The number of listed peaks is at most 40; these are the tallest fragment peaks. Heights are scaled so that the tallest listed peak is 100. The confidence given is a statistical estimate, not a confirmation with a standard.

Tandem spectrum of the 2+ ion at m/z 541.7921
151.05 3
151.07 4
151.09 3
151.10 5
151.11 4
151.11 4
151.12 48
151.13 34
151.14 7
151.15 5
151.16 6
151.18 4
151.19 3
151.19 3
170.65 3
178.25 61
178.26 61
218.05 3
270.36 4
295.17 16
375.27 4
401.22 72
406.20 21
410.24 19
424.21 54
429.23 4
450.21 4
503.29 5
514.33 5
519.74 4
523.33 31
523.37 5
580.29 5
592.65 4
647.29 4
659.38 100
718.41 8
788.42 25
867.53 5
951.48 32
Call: ILFEGVEYI [confident]
PTMs: none
Mass error: +0.1 ppm
Bond coverage: 4 of 8
Protein's organism: Homo sapiens
Measured neutral mass: 1081.570 Da
Fragment ions: 659.38 b6, 424.21 y3, 951.48 b8, 788.42 b7, 406.20 y3-H2O, 295.17 y2, 580.29 y5, 503.29 b4

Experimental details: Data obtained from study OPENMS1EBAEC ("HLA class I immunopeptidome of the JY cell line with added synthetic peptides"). The sample is from Homo sapiens. Conditions of this sample: strain: JY cell line. Note that the peptides were measured with no protease digestion. Tandem mass spectra were obtained by CID.